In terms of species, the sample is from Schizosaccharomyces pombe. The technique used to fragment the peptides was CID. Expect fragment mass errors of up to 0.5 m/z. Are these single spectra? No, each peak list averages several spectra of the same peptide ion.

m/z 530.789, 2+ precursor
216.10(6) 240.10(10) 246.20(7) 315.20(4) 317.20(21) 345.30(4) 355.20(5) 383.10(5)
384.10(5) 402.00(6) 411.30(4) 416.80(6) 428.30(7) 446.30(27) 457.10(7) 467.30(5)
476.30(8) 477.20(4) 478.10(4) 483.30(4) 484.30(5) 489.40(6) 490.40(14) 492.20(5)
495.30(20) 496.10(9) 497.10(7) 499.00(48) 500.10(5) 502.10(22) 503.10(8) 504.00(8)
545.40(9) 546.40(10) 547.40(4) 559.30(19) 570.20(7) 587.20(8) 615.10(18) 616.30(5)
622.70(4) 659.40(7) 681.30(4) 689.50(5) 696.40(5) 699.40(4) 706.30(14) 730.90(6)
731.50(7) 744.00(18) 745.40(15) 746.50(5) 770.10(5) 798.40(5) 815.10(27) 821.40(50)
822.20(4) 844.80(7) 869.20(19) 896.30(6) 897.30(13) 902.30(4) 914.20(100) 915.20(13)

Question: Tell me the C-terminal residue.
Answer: Lysine, symbol K.

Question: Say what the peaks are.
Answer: y2 = 246.20, y3 = 317.20, y4 = 446.30, b5 = 502.10, b5 M+1 = 503.10, y5 = 559.30, b6 = 615.10, b7 = 744.00, y7 = 745.40, y7 M+1 = 746.50, b8 = 815.10, b9-H2O = 896.30, b9 = 914.20, b9 M+1 = 915.20

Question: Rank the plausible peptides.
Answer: SMPSVLEAVK [near certain, 99%]

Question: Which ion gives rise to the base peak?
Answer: The signal at m/z 914.20 corresponds to b9, namely the first 9 residues (SMPSVLEAV), charge 1+.